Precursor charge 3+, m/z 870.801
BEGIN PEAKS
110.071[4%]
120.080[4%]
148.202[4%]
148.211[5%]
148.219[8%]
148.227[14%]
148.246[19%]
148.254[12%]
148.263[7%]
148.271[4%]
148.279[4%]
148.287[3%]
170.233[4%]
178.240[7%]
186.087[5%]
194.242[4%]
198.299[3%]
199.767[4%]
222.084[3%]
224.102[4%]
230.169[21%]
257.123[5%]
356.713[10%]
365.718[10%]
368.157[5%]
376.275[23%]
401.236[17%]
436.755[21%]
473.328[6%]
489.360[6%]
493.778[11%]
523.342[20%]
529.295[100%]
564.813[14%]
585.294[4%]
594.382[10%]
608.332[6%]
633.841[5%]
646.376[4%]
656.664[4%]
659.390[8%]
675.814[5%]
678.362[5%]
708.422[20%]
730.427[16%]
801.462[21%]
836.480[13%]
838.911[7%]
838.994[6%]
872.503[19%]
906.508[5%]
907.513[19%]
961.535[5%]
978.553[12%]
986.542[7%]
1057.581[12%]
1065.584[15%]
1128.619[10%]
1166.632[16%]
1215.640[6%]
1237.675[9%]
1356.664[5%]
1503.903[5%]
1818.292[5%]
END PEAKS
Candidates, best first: {"[+229.1629]-TVQTAAANAASSAATSAAQNAFK[+229.1629]": 0.99}
Chemical formula: C105[13C]8H186N30[15N]2O38; Intensity explained: 43%; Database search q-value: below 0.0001; Protein: Secretory carrier-associated membrane protein (SCAMP1, A0ABI7Y9M7); Taxon: Felis catus; Order not shown by the fragments: T1-T4, S12-A13
Fragment assignments: 120.080 F immonium, 230.169 tag ion, 257.123 AAN internal, 376.275 y1, 523.342 y2, 594.382 y3, 659.390 b4, 708.422 y4, 730.427 b5, 801.462 b6, 836.480 y5, 872.503 b7, 907.513 y6, 961.535 y7-NH3, 978.553 y7, 986.542 b8, 1057.581 b9, 1065.584 y8, 1128.619 b10, 1166.632 y9, 1215.640 b11, 1237.675 y10

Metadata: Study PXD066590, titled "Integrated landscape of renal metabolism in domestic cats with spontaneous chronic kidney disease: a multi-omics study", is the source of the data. Sample source (organism): Felis catus. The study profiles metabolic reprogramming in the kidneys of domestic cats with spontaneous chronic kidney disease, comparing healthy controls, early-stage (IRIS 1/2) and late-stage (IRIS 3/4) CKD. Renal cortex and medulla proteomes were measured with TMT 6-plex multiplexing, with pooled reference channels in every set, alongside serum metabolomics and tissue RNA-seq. Conditions of this sample: material: kidney cortex. Protease used: trypsin. Instrument | Orbitrap Fusion Lumos.